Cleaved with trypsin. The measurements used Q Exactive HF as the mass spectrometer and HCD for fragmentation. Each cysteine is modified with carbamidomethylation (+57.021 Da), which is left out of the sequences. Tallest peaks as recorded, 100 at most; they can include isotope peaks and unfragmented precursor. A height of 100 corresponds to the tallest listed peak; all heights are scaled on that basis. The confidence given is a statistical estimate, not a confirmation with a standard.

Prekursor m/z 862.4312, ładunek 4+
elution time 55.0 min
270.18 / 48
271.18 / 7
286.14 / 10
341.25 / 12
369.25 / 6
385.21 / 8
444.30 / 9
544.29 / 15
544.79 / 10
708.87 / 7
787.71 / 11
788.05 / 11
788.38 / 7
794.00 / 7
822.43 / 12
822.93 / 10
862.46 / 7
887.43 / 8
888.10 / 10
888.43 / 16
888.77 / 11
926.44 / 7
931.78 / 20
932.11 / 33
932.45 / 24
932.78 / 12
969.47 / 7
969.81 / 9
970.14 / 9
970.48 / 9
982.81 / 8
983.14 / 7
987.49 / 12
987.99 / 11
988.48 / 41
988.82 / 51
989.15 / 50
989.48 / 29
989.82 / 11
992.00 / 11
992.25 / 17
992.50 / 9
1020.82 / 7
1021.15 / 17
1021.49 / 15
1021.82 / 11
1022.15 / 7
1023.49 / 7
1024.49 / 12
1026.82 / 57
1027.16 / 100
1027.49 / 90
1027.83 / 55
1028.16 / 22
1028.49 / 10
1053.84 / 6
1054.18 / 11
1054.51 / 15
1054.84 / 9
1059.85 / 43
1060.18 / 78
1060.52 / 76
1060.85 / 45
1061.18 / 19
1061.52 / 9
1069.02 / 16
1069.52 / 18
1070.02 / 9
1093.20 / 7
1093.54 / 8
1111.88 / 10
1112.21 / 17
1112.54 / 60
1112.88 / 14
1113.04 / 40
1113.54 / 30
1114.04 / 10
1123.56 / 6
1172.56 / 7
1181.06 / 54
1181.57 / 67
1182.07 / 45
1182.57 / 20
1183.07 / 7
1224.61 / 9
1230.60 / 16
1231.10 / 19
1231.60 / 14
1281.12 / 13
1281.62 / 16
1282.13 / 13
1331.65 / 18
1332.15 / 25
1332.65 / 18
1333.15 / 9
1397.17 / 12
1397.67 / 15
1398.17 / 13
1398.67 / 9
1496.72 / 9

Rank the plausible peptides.
LGVVN(+0.98)GLMTTVHSYTNDQVLTDVYHEDLRR - 98%

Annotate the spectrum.
270.18 b3, 271.18 b3 isotope, 286.14 N(+0.98)GL internal, 341.25 a4, 369.25 b4, 385.21 VN(+0.98)GL internal, 444.30 y3, 544.29 y8++, 544.79 y8++ isotope, 708.87 y11++, 787.71 y19+++, 788.05 y19+++ isotope, 788.38 y19+++ 2nd isotope, 822.43 y13++, 822.93 y13++ isotope, 888.10 y22+++, 888.43 y22+++ isotope, 888.77 y22+++ 2nd isotope, 931.78 y23+++, 932.11 y23+++ isotope, 932.45 y23+++ 2nd isotope, 932.78 y23+++ 3rd isotope, 969.47 y24+++, 969.81 y24+++ isotope, 970.14 y24+++ 2nd isotope, 970.48 y24+++ 3rd isotope, 987.49 y16++, 987.99 y16++ isotope, 1026.82 y26+++, 1027.16 y26+++ isotope, 1027.49 y26+++ 2nd isotope, 1027.83 y26+++ 3rd isotope, 1059.85 y27+++, 1060.18 y27+++ isotope, 1060.52 y27+++ 2nd isotope, 1060.85 y27+++ 3rd isotope, 1069.02 y17++, 1069.52 y17++ isotope, 1070.02 y17++ 2nd isotope, 1111.88 y29+++, 1112.21 y29+++ isotope, 1112.54 y18++, 1113.04 y18++ isotope, 1113.54 y18++ 2nd isotope, 1114.04 y18++ 3rd isotope, 1181.06 y19++, 1181.57 y19++ isotope, 1182.07 y19++ 2nd isotope, 1182.57 y19++ 3rd isotope, 1230.60 y20++, 1231.10 y20++ isotope, 1231.60 y20++ 2nd isotope, 1281.12 y21++, 1281.62 y21++ isotope, 1282.13 y21++ 2nd isotope, 1331.65 y22++, 1332.15 y22++ isotope, 1332.65 y22++ 2nd isotope, 1333.15 y22++ 3rd isotope, 1397.17 y23++, 1397.67 y23++ isotope, 1398.17 y23++ 2nd isotope, 1398.67 y23++ 3rd isotope

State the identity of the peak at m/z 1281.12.
The m/z 1281.12 peak is y21++, meaning the last 21 residues (TVHSYTNDQVLTDVYHEDLRR), charge 2+.